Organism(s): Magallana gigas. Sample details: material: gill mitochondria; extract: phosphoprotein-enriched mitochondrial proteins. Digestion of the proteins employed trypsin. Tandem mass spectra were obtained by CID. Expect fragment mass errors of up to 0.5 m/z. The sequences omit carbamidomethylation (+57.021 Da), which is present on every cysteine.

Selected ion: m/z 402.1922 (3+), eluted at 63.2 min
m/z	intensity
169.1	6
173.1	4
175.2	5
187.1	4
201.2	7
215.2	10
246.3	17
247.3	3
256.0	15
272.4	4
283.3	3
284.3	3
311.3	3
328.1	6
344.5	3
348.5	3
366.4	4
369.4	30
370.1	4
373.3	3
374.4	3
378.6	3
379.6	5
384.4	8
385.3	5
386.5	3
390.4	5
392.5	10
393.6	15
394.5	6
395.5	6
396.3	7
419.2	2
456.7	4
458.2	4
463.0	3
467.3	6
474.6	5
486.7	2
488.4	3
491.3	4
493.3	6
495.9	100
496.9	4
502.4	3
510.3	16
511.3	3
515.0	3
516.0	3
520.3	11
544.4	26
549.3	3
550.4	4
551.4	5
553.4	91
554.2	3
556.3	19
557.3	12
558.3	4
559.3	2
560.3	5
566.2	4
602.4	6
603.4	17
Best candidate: VDGFFEPEHK [firm]
PTMs: none | Chemical formula: C56H77N13O17 | Calculated monoisotopic mass: 1203.5560 Da | Intensity explained: 52% | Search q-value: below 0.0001 | Source protein: Glutamate receptor 1 (A0A8W8J3N2) | Residues: 29-38 | Observed mass: 1203.555 Da | Order taken from the database: G3-F4, P7-K10
Ions assigned: 510.3 = y4+; 256.0 = y4++; 393.6 = y6++ +FE; 495.9 = y8++ +GF; 553.4 = y9++ +D; 369.4 = y9+++; 215.2 = b2+ +VD; 419.2 = b4+ +GF; 566.2 = b5+ +F; 544.4 = y9-H2O++; 511.3 = y4+ iso1